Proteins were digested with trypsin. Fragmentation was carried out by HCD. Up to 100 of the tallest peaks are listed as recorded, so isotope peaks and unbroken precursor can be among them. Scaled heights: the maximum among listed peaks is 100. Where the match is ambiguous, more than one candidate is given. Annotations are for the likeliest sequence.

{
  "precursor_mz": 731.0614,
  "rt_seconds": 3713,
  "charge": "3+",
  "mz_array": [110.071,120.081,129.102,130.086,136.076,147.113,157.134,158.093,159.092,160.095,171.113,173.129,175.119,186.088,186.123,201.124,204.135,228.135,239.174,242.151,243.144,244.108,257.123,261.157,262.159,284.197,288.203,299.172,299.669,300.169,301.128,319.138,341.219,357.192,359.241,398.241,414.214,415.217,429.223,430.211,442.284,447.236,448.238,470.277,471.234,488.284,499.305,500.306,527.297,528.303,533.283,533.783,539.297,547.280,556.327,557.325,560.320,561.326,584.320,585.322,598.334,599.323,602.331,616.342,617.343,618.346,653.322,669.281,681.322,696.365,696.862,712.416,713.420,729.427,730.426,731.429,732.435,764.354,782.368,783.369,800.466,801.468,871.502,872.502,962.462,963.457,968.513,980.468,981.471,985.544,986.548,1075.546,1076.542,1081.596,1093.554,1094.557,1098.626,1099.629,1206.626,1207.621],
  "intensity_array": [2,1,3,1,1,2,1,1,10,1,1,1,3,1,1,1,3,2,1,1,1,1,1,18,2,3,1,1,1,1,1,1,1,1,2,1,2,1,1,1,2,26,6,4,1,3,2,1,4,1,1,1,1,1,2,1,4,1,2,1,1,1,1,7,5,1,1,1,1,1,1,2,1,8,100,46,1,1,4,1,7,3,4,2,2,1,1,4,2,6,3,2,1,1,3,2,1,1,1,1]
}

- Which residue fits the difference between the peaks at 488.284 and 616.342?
  The gap comes to 128.058. The residue that fits is glutamine (Q), residue mass 128.059.

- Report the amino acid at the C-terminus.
  R, that is, arginine.

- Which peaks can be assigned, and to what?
  110.071  H immonium
158.093  y1-NH3
173.129  a2
175.119  y1
201.124  b2
257.123  NAA internal
288.203  y2
299.172  LNA internal
299.669  y5-H2O++
341.219  ILN internal
359.241  y3
470.277  y4-H2O
488.284  y4
547.280  b10++
598.334  y5-H2O
616.342  y5
617.343  y5 isotope
618.346  y5 2nd isotope
653.322  a6
681.322  b6
696.365  b13++
696.862  b13++ isotope
729.427  y6
764.354  b7-H2O
782.368  b7
783.369  b7 isotope
800.466  y7
801.468  y7 isotope
871.502  y8
872.502  y8 isotope
962.462  b9-H2O
963.457  b9-H2O isotope
968.513  y9-NH3
980.468  b9
981.471  b9 isotope
985.544  y9
986.548  y9 isotope
1075.546  b10-H2O
1076.542  b10-H2O isotope
1081.596  y10-NH3
1093.554  b10
1094.557  b10 isotope
1098.626  y10
1099.629  y10 isotope

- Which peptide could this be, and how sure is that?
  LSDDLHTPTILNAALQEALR (very high)

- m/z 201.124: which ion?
  m/z 201.124 is due to b2, that is, the first 2 residues (LS), charge 1+.

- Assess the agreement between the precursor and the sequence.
  Using the theoretical m/z of 731.0621, one obtains an error of -0.9 ppm.

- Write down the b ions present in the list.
  b2, b6, b7, b9, b10 and b13.

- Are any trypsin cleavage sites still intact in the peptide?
  No site was missed.